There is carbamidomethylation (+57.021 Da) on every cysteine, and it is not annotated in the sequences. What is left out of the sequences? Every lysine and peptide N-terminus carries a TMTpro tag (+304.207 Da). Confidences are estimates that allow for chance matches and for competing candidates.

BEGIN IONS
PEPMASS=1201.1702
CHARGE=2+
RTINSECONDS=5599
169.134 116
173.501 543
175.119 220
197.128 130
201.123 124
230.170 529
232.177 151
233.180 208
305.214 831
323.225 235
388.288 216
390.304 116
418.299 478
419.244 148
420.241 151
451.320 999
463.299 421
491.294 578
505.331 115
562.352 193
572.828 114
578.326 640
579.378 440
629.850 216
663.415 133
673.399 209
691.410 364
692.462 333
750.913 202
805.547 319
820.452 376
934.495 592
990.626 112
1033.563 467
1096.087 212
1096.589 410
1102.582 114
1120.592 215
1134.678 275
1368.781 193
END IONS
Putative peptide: WSIENVSFGSGGALLQK, very high
PTMs: only the fixed ones
Monoisotopic mass: 2400.3298 Da
Explained intensity: 64%
Backbone bonds with an ion: 13 of 16
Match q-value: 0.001
From protein: Nicotinamide phosphoribosyltransferase (Nampt, Q80Z29)
Organism: Rattus norvegicus
Measured neutral mass: 2400.326 Da
What each peak is: 201.12: internal SI, 305.21: tag ion, 451.32: y1, 463.30: a1, 491.29: b1, 562.35: y2-NH3, 578.33: b2, 579.38: y2, 663.42: a3, 673.40: b3-H2O, 691.41: b3, 692.46: y3, 805.55: y4, 820.45: b4, 934.50: b5, 990.63: y7, 1033.56: b6, 1102.58: b7-H2O, 1120.59: b7, 1134.68: y9, 1368.78: y11

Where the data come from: The sample was taken from Rattus norvegicus. Conditions of this sample: material: whole brain. Proteins were digested with trypsin. Tandem mass spectra were obtained on Orbitrap Fusion by means of HCD fragmentation.